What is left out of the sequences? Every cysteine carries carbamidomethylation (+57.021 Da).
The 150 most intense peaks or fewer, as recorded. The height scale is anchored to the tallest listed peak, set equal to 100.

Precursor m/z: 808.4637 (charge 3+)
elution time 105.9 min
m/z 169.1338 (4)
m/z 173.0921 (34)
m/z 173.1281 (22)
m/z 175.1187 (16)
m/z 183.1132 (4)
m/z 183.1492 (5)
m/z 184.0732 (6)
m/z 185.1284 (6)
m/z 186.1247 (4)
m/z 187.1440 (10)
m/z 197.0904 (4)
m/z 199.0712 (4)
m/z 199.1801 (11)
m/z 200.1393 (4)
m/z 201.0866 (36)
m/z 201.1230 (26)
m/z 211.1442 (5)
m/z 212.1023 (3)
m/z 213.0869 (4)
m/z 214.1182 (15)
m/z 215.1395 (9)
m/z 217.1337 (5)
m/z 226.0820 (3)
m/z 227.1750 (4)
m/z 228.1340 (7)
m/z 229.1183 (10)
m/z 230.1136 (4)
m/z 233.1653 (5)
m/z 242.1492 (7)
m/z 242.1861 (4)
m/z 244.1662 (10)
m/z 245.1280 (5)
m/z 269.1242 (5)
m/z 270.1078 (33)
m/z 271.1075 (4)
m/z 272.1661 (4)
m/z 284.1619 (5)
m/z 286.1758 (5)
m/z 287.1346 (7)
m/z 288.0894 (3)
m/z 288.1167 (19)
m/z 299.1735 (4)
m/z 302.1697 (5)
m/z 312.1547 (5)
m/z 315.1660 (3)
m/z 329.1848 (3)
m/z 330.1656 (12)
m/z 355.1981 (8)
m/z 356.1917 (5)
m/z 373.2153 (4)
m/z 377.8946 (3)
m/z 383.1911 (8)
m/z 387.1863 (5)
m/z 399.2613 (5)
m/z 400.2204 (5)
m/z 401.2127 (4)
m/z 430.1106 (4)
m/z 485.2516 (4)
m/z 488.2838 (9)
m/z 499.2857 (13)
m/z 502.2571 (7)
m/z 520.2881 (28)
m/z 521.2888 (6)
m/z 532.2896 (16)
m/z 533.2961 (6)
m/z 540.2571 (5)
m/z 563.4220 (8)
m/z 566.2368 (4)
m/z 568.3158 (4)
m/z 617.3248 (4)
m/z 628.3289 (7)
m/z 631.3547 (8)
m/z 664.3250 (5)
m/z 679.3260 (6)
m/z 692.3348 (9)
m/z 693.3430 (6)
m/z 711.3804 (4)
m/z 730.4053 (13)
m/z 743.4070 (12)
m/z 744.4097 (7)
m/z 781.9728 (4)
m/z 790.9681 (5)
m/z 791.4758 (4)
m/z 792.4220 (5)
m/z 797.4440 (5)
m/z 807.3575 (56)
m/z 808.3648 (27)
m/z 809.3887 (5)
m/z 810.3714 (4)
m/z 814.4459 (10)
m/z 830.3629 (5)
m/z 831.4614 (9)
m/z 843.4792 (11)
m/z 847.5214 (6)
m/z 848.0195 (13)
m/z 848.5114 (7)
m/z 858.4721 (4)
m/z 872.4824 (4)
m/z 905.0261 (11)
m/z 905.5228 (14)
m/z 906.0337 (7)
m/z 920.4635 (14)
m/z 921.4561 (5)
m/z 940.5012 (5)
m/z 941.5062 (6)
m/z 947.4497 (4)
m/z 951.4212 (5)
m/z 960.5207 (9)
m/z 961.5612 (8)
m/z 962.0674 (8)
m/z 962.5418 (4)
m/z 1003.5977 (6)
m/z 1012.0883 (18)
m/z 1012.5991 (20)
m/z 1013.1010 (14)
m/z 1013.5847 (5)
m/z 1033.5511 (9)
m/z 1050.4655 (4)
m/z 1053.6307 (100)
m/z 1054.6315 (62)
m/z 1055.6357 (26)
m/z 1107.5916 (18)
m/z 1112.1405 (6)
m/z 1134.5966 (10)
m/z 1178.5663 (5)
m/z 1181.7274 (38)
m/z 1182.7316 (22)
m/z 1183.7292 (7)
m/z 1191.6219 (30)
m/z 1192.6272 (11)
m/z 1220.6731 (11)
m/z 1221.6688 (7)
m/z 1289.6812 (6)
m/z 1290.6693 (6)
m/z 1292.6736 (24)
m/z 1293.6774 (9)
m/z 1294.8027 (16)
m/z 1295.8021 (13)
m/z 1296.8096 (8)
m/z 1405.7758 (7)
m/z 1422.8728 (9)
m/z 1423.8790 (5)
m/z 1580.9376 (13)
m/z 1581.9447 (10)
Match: AESITLDLGTQIKPLLLEELAR (very strong, 99%)
Modified residues: none; Monoisotopic mass: 2422.3683 Da; Precursor neutral mass: 2422.369 Da
Fragment matches: 1053.6307 y_9, 1054.6315 y_9 M+1, 1181.7274 y_10, 201.0866 b_2, 173.0921 a_2, 270.1078 b_3-H2O, 1055.6357 y_9 M+2, 201.1230 int SI, 173.1281 int SI-CO, 1182.7316 y_10 M+1, 288.1167 b_3, 1012.0883 y_18++, 175.1187 y_1, 1294.8027 y_11, 905.5228 y_16++ M+1, 730.4053 y_6, 1295.8021 y_11 M+1, 1580.9376 y_14, 330.1656 int ESI, 905.0261 y_16++, 843.4792 y_7, 199.1801 int LL-CO, 229.1183 int LD, 187.1440 int IT-CO, 1581.9447 y_14 M+1, 488.2838 y_4, 215.1395 int IT, 1422.8728 y_12, 961.5612 y_17++, 962.0674 y_17++ M+1, 1296.8096 y_11 M+2, 383.1911 b_4-H2O, 502.2571 b_5, 242.1492 int QI, 287.1346 int GTQ, 1183.7292 y_10 M+2, 185.1284 int LA, 847.5214 y_15++, 1003.5977 y_18-NH3++, 1112.1405 y_20++, 790.9681 y_14++, 1423.8790 y_12 M+1, 284.1619 int SIT-H2O, 211.1442 int PL, 269.1242 int GTQ-H2O, 183.1492 int PL-CO, 302.1697 int SIT, 400.2204 int LGTQ, 387.1863 int DLGT, 312.1547 int ESI-H2O, 227.1750 int LL, 781.9728 y_14-H2O++, 791.4758 y_14++ M+1, 617.3248 y_5, 230.1136 int TQ, 183.1132 int SI-H2O, 242.1861 int IK, 212.1023 int TQ-H2O

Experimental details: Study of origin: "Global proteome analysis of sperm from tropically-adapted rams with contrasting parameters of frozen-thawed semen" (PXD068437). The biological source of the sample is Ovis aries. Conditions of this sample: strain: hair sheep. Digestion protease: trypsin. The instrument was Q Exactive Plus.